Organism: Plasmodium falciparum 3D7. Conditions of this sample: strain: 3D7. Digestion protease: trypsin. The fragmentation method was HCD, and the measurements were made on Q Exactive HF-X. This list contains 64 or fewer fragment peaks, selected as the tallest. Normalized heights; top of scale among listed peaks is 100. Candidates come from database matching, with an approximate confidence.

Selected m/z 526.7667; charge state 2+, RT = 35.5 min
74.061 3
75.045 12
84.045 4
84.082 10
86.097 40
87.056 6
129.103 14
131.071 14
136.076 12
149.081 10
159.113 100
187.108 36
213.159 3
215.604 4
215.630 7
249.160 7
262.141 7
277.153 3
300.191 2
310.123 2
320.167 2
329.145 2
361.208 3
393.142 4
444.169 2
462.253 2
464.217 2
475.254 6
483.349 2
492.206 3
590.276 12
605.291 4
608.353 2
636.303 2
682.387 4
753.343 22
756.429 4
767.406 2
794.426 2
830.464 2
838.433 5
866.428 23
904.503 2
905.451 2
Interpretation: SVLYDNVDK
Certainty: 99%
Other contenders: -
Precursor mass error: +0.2 ppm
Intensity explained: 76%
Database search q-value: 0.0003
Protein: DNA/RNA-binding protein ALBA4 (ALBA4, A0A5K1K8Y8)
Location: 199-207
Observed mass: 1051.519 Da
Stretches of unproven order: S1-V2, D8-K9
Ion assignments:
84.082: imm(K-NH3)
86.097: imm(L/I)
87.056: imm(N)
129.103: y1-H2O
136.076: imm(Y)
159.113: a2
187.108: b2
213.159: int(VL)
249.160: int(LY-CO)
262.141: y2
277.153: int(LY)
300.191: b3
329.145: int(DNV)
361.208: y3
393.142: int(YDN)
475.254: y4
590.276: y5
753.343: y6
866.428: y7